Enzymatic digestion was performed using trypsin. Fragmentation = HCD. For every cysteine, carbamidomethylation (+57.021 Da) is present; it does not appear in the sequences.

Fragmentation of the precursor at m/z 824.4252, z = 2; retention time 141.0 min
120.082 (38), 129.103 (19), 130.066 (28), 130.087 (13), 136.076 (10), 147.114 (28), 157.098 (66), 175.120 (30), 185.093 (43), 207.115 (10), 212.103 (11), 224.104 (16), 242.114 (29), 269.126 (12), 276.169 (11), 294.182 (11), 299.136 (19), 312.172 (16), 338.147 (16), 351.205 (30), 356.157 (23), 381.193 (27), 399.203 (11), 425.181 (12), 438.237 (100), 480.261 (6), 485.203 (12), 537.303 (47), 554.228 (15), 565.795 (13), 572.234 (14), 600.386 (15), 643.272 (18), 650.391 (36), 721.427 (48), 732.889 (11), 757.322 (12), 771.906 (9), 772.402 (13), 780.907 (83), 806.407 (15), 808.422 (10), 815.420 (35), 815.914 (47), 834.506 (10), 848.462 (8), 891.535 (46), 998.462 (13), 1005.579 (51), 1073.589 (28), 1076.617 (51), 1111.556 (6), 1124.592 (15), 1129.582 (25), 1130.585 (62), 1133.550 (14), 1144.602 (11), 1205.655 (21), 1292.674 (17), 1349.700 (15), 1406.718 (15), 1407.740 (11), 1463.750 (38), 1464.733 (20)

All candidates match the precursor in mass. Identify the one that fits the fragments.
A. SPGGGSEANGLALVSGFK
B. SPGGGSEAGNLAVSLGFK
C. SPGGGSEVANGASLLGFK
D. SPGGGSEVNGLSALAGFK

The answer is A. The matched b and y ions number 23 for A, 21 for B, 15 for C and 15 for D.

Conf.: almost certain, 99%
Annotation:
  120.082 imm(F)
  129.103 y1-H2O+
  130.087 y1-NH3+
  147.114 y1+
  157.098 a2+
  185.093 b2+
  212.103 internal PGG
  224.104 b3-H2O+
  242.114 b3+
  269.126 internal PGGG
  294.182 y2+
  299.136 b4+
  338.147 b5-H2O+
  351.205 y3+
  356.157 b5+
  425.181 b6-H2O+
  438.237 y4+
  485.203 internal PGGGSE
  537.303 y5+
  554.228 b7-H2O+
  572.234 b7+
  643.272 b8+
  650.391 y6+
  721.427 y7+
  757.322 b9+
  771.906 y17-H2O++
  772.402 y17-NH3++
  780.907 y17++
  815.420 precursor-H2O++
  815.914 precursor-NH3++
  834.506 y8+
  891.535 y9+
  998.462 b12+
  1005.579 y10+
  1076.617 y11+
  1205.655 y12+
  1349.700 y14+
  1463.750 y16+